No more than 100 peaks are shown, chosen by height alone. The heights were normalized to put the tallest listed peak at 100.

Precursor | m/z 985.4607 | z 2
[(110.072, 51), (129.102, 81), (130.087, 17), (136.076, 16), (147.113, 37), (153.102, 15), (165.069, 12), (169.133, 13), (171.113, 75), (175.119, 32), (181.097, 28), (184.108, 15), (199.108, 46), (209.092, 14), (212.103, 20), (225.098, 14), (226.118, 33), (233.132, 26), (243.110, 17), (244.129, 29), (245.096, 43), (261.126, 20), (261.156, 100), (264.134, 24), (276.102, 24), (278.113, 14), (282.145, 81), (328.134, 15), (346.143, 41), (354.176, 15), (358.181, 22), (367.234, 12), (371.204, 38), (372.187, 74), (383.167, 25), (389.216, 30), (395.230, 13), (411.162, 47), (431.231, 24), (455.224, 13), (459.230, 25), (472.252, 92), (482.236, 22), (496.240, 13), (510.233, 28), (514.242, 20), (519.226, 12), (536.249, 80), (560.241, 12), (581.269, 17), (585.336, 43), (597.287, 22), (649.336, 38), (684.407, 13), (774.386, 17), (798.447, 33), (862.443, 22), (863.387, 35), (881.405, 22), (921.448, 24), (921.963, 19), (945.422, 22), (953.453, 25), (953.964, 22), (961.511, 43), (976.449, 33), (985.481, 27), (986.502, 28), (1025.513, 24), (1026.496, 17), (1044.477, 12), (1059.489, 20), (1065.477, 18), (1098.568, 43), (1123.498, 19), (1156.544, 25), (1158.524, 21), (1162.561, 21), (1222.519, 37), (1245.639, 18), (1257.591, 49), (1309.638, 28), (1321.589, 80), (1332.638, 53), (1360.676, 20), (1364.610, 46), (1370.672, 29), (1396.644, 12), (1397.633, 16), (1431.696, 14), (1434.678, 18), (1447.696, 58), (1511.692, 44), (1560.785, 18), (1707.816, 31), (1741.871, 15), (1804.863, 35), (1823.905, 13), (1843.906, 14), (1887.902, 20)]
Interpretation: TPM(+15.99)ISDFHYNVIM(+15.99)QNK
Probability: 0.99
Mods: oxidation on M3 and oxidation on M13 | Calculated mass: 1968.9074 Da | Mass error: -0.3 ppm | Matched intensity: 64% | Bonds covered: 13 of 15 | Organism: Spodoptera frugiperda | Observed mass: 1968.907 Da | Residues the ladder does not order: T1-P2, S5-D6
Ions assigned:
  110.072 imm. H
  129.102 y1-H2O
  130.087 y1-NH3
  136.076 imm. Y
  147.113 y1
  171.113 a2
  181.097 b2-H2O
  199.108 b2
  244.129 y2-NH3
  261.156 y2
  282.145 b3-CH4SO
  328.134 b3-H2O
  346.143 b3
  358.181 internal PM(+15.99)I
  371.204 y3-H2O
  372.187 y3-NH3
  389.216 y3
  395.230 b4-CH4SO
  431.231 a4
  459.230 b4
  472.252 y4-CH4SO
  514.242 internal HYNV
  519.226 y4-NH3
  536.249 y4
  560.241 internal PM(+15.99)ISD
  585.336 y5-CH4SO
  597.287 b6-CH4SO
  649.336 y5
  684.407 y6-CH4SO
  798.447 y7-CH4SO
  862.443 y7
  945.422 b8
  961.511 y8-CH4SO
  976.449 parent-H2O 2+
  1025.513 y8
  1044.477 b9-CH4SO
  1098.568 y9-CH4SO
  1158.524 b10-CH4SO
  1162.561 y9
  1222.519 b10
  1245.639 y10-CH4SO
  1257.591 b11-CH4SO
  1309.638 y10
  1321.589 b11
  1370.672 b12-CH4SO
  1434.678 b12
  1447.696 y12-CH4SO
  1511.692 y12
  1560.785 y13-CH4SO
  1707.816 y14-CH4SO
  1804.863 y15-CH4SO

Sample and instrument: Species in the dataset: Spodoptera frugiperda and Trichoplusia ni. Sample details: strain: Sf21; material: cells; extract: tryptic peptides, high pH reversed-phase prefractionated; method: MaxQuant Andromeda peak list, HCD FTMS. Digestion was done with trypsin. Processing: isotope clusters collapsed and converted to charge 1; other peaks left as measured.